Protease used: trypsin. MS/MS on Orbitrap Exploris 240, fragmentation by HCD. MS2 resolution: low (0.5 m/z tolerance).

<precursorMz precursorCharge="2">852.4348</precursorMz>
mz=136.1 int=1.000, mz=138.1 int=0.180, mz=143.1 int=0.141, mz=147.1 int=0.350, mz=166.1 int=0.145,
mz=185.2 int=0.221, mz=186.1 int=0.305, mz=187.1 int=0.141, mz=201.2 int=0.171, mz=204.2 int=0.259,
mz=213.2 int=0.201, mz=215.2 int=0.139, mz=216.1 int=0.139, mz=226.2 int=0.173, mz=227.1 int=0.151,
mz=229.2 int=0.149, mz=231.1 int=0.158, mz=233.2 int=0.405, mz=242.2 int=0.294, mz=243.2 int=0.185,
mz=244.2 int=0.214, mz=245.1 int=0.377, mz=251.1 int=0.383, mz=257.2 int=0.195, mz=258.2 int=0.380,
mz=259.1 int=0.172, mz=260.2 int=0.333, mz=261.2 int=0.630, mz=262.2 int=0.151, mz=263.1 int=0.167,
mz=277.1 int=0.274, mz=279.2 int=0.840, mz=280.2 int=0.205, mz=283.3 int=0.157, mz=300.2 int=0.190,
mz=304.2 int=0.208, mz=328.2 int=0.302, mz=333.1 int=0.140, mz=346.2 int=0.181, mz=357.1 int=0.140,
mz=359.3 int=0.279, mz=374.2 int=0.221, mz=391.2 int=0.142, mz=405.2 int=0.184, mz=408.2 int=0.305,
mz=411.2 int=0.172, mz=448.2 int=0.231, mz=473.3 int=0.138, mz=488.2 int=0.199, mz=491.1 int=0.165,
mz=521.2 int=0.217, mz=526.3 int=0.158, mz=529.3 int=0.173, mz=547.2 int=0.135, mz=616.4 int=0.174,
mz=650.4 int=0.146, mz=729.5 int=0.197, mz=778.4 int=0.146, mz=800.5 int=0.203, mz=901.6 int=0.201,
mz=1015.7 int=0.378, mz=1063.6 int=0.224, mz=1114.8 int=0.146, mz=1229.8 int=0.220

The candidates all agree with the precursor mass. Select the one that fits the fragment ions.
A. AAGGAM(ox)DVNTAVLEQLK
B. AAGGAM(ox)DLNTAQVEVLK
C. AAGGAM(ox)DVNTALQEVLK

Answer: C
The b and y ion matches total 11 for A, 9 for B and 14 for C.

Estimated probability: 99%
Peak labels:
143.1  b2
147.1  y1
229.2  a4
242.2  y2-H2O
257.2  b4
260.2  y2
300.2  a5
328.2  b5
359.3  y3
488.2  y4
616.4  y5
729.5  y6
800.5  y7
901.6  y8
1015.7  y9
1114.8  y10
1229.8  y11